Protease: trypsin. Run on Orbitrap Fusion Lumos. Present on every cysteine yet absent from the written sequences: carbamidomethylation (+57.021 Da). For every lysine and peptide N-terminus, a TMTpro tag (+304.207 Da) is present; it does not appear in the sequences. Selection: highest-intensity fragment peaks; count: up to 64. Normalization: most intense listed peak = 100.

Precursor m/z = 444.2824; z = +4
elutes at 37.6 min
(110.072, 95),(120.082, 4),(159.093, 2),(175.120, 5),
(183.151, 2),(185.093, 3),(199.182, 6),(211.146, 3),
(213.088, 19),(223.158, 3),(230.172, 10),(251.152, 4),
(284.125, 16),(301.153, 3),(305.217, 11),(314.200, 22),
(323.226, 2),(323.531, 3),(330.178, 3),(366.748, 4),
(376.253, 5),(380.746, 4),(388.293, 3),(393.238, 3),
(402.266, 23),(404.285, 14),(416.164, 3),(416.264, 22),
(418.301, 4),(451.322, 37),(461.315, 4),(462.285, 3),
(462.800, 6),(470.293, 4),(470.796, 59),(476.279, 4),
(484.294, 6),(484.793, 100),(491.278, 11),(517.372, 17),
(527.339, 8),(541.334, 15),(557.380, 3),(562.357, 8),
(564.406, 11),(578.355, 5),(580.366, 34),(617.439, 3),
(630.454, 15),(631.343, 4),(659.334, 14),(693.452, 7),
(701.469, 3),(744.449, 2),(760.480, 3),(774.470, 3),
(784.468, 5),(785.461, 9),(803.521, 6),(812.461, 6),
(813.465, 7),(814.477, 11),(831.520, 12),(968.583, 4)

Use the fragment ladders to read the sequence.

At charge 4+, a precursor m/z of 444.2824 gives a neutral mass of 1773.100 Da.

y fragments, read from the C-terminus, starting with one water and one proton (19.018):
y1 451.322: +432.304 = K(+304.21)
y2 580.366: +129.044 = E
y3 693.452: +113.086 = L/I
Difference between MH+ and the last y ion: 1080.66 = an unassigned stretch

b series, N-terminal end first, starting from the mass of a proton (1.007):
b1 461.315: +460.308 = R with the terminal +304.21
b3 760.480: +299.165 = a gap that may be L/I + W (this step gives no order)
b4 831.520: +71.040 = A
b5 968.583: +137.063 = H

Joining the ladders at b 968.583 and y 693.452: 113.08 = L/I

The steps fix R(299.165 Da)AHLLEK, where a mass stands for residues that they leave open. Each L may be isoleucine.

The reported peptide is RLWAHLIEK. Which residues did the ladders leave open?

The gap of 299.165 is LW, calculated 299.163.
The peptide's calculated mass is 1773.091 Da.

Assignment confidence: very high, 99%
Fragment assignments: y1 (451.322) | y2 (580.366) | y3 (693.452) | b1 (461.315) | b3 (760.480) | b3++ (380.746) | b4 (831.520) | b4++ (416.264) | b5 (968.583) | b5++ (484.793) | b5+++ (323.531) | b6++ (541.334) | y2-H2O (562.357) | b2-NH3 (557.380) | b5-NH3++ (476.279) | a4 (803.521) | internal-HL-CO (223.158) | internal-HL (251.152) | H immonium (110.072) | W immonium (159.093) | cleaved tag (305.217)